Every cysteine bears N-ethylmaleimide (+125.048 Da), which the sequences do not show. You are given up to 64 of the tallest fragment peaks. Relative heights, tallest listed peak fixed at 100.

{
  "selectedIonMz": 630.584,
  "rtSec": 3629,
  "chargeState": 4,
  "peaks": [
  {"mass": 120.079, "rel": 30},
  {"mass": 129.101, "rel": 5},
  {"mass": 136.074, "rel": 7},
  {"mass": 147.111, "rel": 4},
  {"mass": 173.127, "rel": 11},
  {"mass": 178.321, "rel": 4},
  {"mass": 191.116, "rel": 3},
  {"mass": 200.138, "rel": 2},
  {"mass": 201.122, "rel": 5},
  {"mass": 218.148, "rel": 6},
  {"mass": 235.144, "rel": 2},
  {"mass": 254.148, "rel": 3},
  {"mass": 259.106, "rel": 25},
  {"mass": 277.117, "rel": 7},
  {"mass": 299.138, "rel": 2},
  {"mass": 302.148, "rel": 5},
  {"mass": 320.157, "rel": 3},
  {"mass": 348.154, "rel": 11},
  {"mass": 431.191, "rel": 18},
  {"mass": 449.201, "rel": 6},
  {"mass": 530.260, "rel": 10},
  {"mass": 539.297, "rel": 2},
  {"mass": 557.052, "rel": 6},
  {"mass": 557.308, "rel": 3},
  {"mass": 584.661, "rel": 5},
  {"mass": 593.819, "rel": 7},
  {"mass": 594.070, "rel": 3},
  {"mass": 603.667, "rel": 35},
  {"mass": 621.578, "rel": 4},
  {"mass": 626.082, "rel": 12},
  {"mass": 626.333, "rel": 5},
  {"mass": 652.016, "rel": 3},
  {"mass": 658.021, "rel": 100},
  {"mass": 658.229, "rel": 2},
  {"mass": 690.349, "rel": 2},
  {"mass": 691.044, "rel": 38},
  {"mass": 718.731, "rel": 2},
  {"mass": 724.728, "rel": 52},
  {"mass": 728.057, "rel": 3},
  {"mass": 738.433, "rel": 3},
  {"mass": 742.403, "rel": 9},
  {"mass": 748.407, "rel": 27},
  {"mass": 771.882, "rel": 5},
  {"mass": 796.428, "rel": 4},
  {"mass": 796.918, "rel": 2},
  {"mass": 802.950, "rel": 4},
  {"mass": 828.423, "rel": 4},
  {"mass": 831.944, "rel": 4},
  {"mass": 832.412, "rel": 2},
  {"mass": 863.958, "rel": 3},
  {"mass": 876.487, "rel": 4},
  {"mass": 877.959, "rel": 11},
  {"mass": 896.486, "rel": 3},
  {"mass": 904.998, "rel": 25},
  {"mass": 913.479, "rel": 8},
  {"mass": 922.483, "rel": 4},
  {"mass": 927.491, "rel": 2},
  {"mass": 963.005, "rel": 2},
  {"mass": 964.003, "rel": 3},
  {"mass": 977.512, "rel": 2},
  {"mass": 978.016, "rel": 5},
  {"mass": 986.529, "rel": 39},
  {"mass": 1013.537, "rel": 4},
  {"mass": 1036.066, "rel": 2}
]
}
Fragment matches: imm(F) 120.079, y1-H2O 129.101, imm(Y) 136.074, y1 147.111, y2-H2O 200.138, y2-NH3 201.122, y2 218.148, b2-H2O 259.106, b2 277.117, a3 320.157, b3 348.154, b4-H2O 431.191, b4 449.201, b5-H2O 530.260, y15³⁺ 584.661, y16³⁺ 603.667, precursor-H2O⁴⁺ 626.082, precursor-NH3⁴⁺ 626.333, y17³⁺ 658.021, y18³⁺ 691.044, y19³⁺ 724.728, y13²⁺ 738.433, y20³⁺ 748.407, y14²⁺ 802.950, y15²⁺ 876.487, y16-NH3²⁺ 896.486, y16²⁺ 904.998, y17-H2O²⁺ 977.512, y17-NH3²⁺ 978.016, y17²⁺ 986.529, y18²⁺ 1036.066
Leading candidate: (ac)-SFATVYGFEGNPRTRVQHIVAK
Conf.: 0.90
PTMs: acetylation on the N-terminus
Theoretical neutral mass: 2518.3081 Da
Matched intensity: 79%
Backbone bonds with an ion: 10 of 21
Residues the ladder does not order: S1-F2, G10-V20

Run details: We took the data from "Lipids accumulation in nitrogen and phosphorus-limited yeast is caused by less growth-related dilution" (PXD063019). The study's record names Yarrowia lipolytica and Rhodotorula toruloides. Proteins were cut into peptides with trypsin. The fragments were produced by HCD.